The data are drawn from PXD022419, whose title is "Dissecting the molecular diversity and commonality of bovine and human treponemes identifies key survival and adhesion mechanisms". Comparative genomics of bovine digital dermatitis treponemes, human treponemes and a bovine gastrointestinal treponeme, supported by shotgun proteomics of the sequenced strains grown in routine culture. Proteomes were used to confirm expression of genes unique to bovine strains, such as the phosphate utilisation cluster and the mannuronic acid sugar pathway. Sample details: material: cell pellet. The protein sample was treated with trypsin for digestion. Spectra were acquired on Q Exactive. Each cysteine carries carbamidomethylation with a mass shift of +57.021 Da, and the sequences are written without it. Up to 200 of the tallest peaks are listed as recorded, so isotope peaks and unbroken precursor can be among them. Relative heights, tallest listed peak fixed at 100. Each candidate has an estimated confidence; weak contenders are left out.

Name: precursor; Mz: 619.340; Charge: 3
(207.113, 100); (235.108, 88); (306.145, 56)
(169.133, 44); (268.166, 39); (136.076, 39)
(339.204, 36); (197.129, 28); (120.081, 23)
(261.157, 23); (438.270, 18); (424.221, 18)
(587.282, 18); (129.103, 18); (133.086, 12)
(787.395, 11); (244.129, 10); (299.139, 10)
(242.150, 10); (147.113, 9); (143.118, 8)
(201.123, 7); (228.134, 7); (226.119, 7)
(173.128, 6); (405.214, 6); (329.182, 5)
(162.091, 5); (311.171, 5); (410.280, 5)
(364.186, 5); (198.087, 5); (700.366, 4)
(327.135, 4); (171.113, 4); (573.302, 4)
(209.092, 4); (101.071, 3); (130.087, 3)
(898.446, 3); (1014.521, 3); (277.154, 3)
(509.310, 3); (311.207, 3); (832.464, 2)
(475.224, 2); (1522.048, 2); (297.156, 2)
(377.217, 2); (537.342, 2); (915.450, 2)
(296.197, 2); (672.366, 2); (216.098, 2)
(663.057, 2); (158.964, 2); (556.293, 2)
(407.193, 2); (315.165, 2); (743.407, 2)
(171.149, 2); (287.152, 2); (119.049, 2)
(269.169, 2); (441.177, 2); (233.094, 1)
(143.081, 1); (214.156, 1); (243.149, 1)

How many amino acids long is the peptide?
It contains 17 residues.

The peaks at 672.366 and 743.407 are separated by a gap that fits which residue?
The difference is 71.041, which corresponds to alanine (A), residue mass 71.037.

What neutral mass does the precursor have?
The value is 1854.998 Da, the product of (m/z − 1.00728) and 3.

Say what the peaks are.
immonium Q = 101.071; immonium F = 120.081; y1-18 = 129.103; y1-17 = 130.087; immonium Y = 136.076; int AA = 143.081; int AV-28 = 143.118; y1 = 147.113; int VP-28 = 169.133; int AV = 171.113; int SI-28 = 173.128; int VP = 197.129; int QS-18 = 198.087; int SI = 201.123; a2 = 207.113; int QS = 216.098; int VQ = 228.134; b2 = 235.108; int VAA = 242.150; y2-17 = 244.129; y2 = 261.157; int AVP = 268.166; int AVP iso1 = 269.169; int IY = 277.154; int VPV = 296.197; int VQS-18 = 297.156; int YY-28 = 299.139; b3 = 306.145; int QSI-18 = 311.171; int VQS = 315.165; int YY = 327.135; int QSI = 329.182; int PVAA = 339.204; int SIY = 364.186; a4 = 377.217; b4 = 405.214; y3-17 = 407.193; y3 = 424.221; int PVAAV = 438.270; int YYN = 441.177; int PVAAVV = 537.342; y4 = 587.282; b7 = 672.366; y5 = 700.366; b8 = 743.407; y6 = 787.395; y7-17 = 898.446; y7 = 915.450; y8 = 1014.521

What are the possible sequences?
1) SFAVPVAAVVQSIYYNK (99%)

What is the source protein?
Probable sugar-binding periplasmic protein (HMPREF9195_01802, A0AA87TFX1, Treponema medium), residues 141 to 157.